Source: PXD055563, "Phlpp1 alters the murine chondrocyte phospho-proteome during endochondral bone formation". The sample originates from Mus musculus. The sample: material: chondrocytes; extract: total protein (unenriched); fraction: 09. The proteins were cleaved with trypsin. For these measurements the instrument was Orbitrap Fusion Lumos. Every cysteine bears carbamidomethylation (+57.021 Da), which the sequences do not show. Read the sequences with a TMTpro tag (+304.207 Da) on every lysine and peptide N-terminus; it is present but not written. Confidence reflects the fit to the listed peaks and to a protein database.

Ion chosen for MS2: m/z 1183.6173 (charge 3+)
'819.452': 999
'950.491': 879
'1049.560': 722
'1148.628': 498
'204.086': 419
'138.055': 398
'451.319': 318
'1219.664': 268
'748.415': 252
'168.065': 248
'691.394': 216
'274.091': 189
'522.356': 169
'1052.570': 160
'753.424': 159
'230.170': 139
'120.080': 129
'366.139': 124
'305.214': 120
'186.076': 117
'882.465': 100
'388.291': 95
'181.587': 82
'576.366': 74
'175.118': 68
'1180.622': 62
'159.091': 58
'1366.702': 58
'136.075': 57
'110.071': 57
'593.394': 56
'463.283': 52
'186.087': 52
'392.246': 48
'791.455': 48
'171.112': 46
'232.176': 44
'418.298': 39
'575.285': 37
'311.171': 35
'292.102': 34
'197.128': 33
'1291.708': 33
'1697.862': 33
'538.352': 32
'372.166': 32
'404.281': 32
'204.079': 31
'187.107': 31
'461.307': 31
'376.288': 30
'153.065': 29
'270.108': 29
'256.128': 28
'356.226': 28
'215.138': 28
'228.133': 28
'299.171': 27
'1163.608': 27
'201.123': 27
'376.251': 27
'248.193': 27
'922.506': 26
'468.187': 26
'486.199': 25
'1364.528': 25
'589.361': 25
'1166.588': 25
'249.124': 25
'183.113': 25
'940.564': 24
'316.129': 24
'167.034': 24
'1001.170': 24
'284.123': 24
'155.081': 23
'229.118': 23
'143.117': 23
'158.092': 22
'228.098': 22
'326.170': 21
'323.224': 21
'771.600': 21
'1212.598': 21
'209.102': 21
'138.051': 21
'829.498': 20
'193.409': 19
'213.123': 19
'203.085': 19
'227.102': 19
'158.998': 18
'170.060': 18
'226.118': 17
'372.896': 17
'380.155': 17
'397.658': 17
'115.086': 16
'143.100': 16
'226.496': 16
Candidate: SALDGAMVVAASSVQGFSTVWQGLECAAK [0.99]
PTMs: only the fixed ones | Molecular formula: C143[13C]14H252N36[15N]4O48S2 | Mass error: +0.0 ppm | Explained intensity: 64% | Backbone bonds with an ion: 18 of 28 | Protein match: Spartin (Spart, Q8R1X6) | Organism: Mus musculus | Observed mass: 3547.830 Da | Order not shown by the fragments: A11-V20, G23-L24
Peak labels: {"451.319": "y1", "522.356": "y2", "593.394": "y3", "753.424": "y4", "882.465": "y5", "1052.570": "y7", "1180.622": "y8", "1366.702": "y9", "392.246": "b1", "463.283": "b2", "576.366": "b3", "691.394": "b4", "748.415": "b5", "819.452": "b6", "950.491": "b7", "1049.560": "b8", "1148.628": "b9", "1219.664": "b10", "1163.608": "y8-NH3", "791.455": "a6", "143.117": "internal VA-CO", "158.092": "internal QG-CO", "171.112": "internal VA", "183.113": "internal TV-H2O", "186.087": "internal QG", "187.107": "internal SV", "201.123": "internal TV", "203.085": "internal AM", "228.133": "internal VQ", "229.118": "internal LD", "299.171": "internal QGL", "372.166": "internal WQG", "120.080": "immonium F", "159.091": "immonium W", "305.214": "tag ion"}